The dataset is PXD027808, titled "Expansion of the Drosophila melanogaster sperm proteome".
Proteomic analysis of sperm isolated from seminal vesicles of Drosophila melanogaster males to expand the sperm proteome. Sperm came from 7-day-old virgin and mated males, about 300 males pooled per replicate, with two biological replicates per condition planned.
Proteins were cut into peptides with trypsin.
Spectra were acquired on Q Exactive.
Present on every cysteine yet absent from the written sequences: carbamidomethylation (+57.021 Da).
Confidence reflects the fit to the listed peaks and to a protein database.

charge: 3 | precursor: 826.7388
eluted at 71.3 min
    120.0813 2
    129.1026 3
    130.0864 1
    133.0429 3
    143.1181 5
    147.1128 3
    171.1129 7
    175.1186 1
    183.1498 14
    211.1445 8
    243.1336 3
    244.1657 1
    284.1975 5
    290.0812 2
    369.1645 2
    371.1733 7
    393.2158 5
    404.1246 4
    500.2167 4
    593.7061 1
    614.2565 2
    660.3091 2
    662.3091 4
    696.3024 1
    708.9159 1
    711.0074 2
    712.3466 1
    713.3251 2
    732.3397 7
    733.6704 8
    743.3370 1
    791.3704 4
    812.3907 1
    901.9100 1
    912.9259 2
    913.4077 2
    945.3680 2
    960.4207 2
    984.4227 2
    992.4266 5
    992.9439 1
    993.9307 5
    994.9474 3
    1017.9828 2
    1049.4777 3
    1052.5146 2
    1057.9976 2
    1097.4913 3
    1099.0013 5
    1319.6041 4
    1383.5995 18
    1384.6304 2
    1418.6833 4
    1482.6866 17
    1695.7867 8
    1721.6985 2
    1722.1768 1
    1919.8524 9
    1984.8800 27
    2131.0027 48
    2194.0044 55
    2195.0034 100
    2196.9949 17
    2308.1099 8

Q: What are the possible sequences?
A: GLIPLCENVVGCNSFRPGDM[+15.9949]VK
Confidence in the match: very strong

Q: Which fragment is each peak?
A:
ion	m/z
y1	147.1128
y3	393.2158
y6	662.3091
y9	1052.5146
y12	1383.5995
y13	1482.6866
y14²⁺	791.3704
y15	1695.7867
y16²⁺	912.9259
y17	1984.8800
y17²⁺	992.9439
y18²⁺	1049.4777
y19	2195.0034
y19³⁺	732.3397
y20	2308.1099
b2	171.1129
b3	284.1975
y1-H2O	129.1026
y1-NH3	130.0864
y13-CH4SO	1418.6833
y17-NH3²⁺	984.4227
y19-CH4SO	2131.0027
a2	143.1181
int IP-CO	183.1498
int IP	211.1445
int CE	290.0812
int PLC	371.1733
int CEN	404.1246
int PLCE	500.2167
int PLCEN	614.2565
int PLCENV	713.3251
Imm-F	120.0813
Imm-C(cam)	133.0429